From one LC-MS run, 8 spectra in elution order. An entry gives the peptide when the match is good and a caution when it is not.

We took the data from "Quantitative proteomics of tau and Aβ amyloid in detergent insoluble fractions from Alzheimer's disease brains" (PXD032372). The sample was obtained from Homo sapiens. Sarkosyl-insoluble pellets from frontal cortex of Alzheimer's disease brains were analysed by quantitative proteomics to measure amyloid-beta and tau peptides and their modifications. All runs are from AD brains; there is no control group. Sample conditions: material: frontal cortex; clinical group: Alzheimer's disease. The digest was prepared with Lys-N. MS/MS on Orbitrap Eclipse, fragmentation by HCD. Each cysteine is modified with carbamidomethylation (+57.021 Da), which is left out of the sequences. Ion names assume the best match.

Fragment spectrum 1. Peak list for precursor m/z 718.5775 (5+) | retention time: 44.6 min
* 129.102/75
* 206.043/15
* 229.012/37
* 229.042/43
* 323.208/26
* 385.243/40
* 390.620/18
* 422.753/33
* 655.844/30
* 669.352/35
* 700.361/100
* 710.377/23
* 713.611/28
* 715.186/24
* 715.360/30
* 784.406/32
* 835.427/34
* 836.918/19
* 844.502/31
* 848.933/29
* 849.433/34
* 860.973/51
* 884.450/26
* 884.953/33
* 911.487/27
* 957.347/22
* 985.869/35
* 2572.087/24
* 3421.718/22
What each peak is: 323.208: int. PPK, 385.243: y4, 422.753: y8++, 655.844: b13-H2O++, 700.361: b14++, 715.186: parent-NH3^5, 784.406: b16++, 844.502: y8, 848.933: b17++, 849.433: y26+++, 860.973: y17++, 884.450: b18++, 884.953: b18++ iso1, 911.487: y18++
Putative peptide: KSVATEERAAPSTAPAEATPPKPGEAEAPPKHPGVL, low, 60%
Observed mass: 3587.851 Da

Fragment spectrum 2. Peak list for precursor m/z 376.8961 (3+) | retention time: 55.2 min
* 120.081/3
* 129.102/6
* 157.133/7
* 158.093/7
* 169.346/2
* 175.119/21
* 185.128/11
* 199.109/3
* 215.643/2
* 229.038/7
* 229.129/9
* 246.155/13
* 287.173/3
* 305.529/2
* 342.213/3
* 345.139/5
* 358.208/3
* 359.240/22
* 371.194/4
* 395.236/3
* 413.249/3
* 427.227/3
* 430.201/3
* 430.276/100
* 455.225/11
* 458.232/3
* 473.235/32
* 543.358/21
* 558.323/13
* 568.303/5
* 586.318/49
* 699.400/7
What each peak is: 157.133: int. IA-CO, 158.093: y1-NH3, 175.119: y1, 185.128: int. IA, 199.109: b2-NH3, 215.643: y4++, 229.129: y2-NH3, 246.155: y2, 287.173: b3, 342.213: y3-NH3, 345.139: int. SAAD, 358.208: b4, 359.240: y3, 371.194: int. AADI, 413.249: y4-NH3, 430.276: y4, 455.225: b5-H2O, 473.235: b5, 543.358: y5, 558.323: a6, 568.303: b6-H2O, 586.318: b6, 699.400: b7
Putative peptide: KSAADIIALAR, very high, 99%
PTMs: none | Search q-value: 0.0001 | Observed mass: 1127.666 Da | Order taken from the database: K1-A3

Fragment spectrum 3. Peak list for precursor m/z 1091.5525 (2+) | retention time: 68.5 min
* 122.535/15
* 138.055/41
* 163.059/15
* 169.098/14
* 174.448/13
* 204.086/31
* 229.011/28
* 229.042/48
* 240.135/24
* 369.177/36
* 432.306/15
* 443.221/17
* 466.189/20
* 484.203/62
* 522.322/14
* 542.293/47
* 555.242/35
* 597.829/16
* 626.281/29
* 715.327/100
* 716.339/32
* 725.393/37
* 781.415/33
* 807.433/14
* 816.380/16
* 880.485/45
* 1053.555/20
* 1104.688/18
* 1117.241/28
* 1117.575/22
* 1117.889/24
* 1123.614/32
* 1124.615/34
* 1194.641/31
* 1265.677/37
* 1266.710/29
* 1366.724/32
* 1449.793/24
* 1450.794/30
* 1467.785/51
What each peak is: 169.098: int. PA, 240.135: b2-NH3, 369.177: int. PAAE, 443.221: b4, 484.203: int. PAAED, 542.293: b5, 555.242: int. PAAEDA, 597.829: b13++, 715.327: y8, 725.393: b16-H2O++, 781.415: b8, 816.380: y9, 880.485: b9, 1123.614: b12, 1124.615: b12 iso1, 1194.641: b13, 1265.677: b14, 1366.724: b15, 1449.793: b16-H2O, 1450.794: b16-H2O iso1, 1467.785: b16
Putative peptide: KQADVPAAVTAAAATTPAAEDAAA, high, 90%
PTMs: none | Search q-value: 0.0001 | Observed mass: 2181.090 Da | Order taken from the database: K1-D4, P6-A8, T10-A12, P17-A24

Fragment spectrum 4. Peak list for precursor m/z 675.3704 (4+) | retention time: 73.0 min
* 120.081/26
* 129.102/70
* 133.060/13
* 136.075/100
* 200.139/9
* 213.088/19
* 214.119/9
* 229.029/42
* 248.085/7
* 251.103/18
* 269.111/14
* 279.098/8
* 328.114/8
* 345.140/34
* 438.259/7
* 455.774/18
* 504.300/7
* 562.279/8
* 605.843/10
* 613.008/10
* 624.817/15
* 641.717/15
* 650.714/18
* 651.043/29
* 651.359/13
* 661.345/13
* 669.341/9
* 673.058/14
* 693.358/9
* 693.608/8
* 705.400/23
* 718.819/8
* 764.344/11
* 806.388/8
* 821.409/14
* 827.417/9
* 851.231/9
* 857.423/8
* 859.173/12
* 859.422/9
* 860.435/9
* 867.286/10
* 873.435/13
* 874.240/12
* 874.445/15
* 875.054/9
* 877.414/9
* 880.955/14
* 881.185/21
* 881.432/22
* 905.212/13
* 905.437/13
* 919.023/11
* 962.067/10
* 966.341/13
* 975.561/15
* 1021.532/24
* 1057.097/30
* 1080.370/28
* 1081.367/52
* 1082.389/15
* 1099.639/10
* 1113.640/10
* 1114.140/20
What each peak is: 120.081: b2-H2O++, 133.060: y1, 136.075: imm(Y), 248.085: y2, 328.114: y3-NH3, 345.140: y3, 605.843: b10++, 613.008: b15+++, 650.714: b16+++, 651.043: b16+++ iso1, 919.023: b15++, 975.561: b16++, 1057.097: b17++, 1113.640: b18++, 1114.140: b18++ iso1
Putative peptide: KQLQRELSQVLTQRQIYIQPDN, high, 90%
PTMs: none | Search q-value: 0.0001 | Observed mass: 2697.452 Da | Order taken from the database: K1-V10, L11-Q15

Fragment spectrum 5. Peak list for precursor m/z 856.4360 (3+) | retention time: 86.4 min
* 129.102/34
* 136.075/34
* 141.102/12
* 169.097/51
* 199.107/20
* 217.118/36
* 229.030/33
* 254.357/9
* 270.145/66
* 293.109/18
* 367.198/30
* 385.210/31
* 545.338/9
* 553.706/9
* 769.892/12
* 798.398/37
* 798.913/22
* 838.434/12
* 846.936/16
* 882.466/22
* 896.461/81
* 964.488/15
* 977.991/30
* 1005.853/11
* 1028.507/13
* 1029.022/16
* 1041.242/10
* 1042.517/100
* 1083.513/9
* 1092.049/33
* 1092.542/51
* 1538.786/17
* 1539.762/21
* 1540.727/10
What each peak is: 136.075: imm(Y), 141.102: int. PA-CO, 169.097: int. PA, 199.107: y2-H2O, 217.118: y2, 270.145: y3-H2O, 367.198: y4-H2O, 385.210: y4, 545.338: b5, 769.892: b14++, 798.398: b15++, 846.936: b16++, 896.461: b17++, 977.991: b18++, 1042.517: b19++, 1092.049: b20++, 1092.542: b20++ iso1, 1538.786: b14
Putative peptide: KVFGLQGVSRGMYDGPVYEVPATP, high, 90%
PTMs: none | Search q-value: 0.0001 | Observed mass: 2566.286 Da | Order taken from the database: K1-L5, Q6-D14, P21-A22, T23-P24

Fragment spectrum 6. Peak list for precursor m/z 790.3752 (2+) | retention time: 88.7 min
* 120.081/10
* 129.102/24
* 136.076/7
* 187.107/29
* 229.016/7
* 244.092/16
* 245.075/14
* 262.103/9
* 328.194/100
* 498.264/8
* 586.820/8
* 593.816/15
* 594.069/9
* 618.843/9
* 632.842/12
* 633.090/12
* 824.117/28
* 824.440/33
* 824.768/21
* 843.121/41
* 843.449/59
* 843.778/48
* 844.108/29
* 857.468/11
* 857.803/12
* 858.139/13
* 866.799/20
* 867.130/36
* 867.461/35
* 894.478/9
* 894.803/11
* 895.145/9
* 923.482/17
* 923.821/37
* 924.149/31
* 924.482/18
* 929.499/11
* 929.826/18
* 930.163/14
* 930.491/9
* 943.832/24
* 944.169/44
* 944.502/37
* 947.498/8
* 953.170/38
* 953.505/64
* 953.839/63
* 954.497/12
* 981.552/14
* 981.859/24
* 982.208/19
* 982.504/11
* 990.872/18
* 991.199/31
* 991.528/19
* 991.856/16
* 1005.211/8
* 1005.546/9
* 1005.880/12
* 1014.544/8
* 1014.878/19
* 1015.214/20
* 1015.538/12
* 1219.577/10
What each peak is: 120.081: imm(F), 136.076: imm(Y), 244.092: y2-H2O, 245.075: y2-NH3, 262.103: y2, 1219.577: b10
Putative peptide: KFNYGFEYLGVQD, low, 60%
Observed mass: 1578.736 Da

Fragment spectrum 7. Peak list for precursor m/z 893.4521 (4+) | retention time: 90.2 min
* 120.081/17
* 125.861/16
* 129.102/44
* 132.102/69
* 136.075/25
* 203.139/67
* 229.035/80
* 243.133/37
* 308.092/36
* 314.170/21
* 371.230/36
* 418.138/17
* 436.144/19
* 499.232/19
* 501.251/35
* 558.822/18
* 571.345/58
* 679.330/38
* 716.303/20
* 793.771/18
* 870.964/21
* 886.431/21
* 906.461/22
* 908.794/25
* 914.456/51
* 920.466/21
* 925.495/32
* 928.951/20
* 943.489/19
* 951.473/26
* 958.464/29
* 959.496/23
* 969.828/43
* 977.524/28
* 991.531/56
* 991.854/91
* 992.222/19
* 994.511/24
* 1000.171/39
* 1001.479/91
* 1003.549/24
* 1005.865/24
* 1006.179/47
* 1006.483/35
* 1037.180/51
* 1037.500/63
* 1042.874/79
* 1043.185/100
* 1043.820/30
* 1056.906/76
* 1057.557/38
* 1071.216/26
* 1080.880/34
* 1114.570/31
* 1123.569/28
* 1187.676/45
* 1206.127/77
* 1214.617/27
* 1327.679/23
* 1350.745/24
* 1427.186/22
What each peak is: 132.102: y1, 203.139: y2, 314.170: y3-H2O, 371.230: b3, 499.232: int. PCQL, 501.251: b9++, 571.345: b5, 679.330: b12++, 870.964: b16++, 914.456: b25+++, 920.466: b17++, 1000.171: b27+++, 1001.479: b9, 1114.570: b10, 1123.569: b30+++, 1206.127: b22++, 1327.679: b24++
Putative peptide: KELTVSNNDINEAGVRVLCQGLKDSPCQLEAL, high, 90%
PTMs: only the fixed ones | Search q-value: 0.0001 | Observed mass: 3569.779 Da | Order taken from the database: K1-L3, T4-V5, S6-D9, N11-E12, A13-R16, L18-L22, K23-D24, P26-C27, Q28-E30

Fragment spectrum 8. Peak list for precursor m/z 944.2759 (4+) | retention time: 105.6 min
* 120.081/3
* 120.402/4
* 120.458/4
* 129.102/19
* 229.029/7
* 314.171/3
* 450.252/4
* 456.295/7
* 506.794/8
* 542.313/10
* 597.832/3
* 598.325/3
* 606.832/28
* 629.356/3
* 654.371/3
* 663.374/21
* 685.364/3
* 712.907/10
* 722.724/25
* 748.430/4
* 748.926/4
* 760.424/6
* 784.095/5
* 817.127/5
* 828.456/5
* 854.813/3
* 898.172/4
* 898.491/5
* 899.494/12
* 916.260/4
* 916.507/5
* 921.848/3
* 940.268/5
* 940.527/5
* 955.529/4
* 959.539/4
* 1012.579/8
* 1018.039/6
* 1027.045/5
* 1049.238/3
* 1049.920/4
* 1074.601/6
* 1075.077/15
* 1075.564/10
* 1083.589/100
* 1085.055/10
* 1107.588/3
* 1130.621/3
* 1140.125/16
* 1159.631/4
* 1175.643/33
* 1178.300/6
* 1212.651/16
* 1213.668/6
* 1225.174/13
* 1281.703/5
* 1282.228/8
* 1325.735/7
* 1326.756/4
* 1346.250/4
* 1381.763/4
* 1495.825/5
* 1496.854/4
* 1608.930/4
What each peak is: 120.081: imm(F), 314.171: int. LAE, 450.252: b10++, 456.295: y4, 506.794: b11++, 542.313: b12++, 597.832: b13-H2O++, 598.325: b13-NH3++, 606.832: b13++, 629.356: b7, 654.371: b14-H2O++, 663.374: b14++, 712.907: b15++, 722.724: y19+++, 748.430: b16++, 748.926: b16++ iso1, 760.424: y20+++, 784.095: y21+++, 817.127: y22+++, 828.456: b9, 854.813: y23+++, 898.491: y16++, 899.494: b10, 1012.579: b11, 1049.238: y29+++, 1075.077: y19-NH3++, 1083.589: y19++, 1130.621: b33+++, 1140.125: y20++, 1175.643: y21++, 1178.300: y34+++, 1212.651: b13, 1225.174: y22++, 1281.703: y23++, 1325.735: b14, 1346.250: y24++, 1381.763: y25++, 1495.825: b16, 1608.930: b17
Putative peptide: KLGSGSVQAALAELVALPCLFTLQPRPSAARDAPRI, high, 90%
PTMs: only the fixed ones | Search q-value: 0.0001 | Observed mass: 3773.074 Da | Order taken from the database: K1-L2, G3-V7, Q8-A9, P18-L20, F21-D32, P34-I36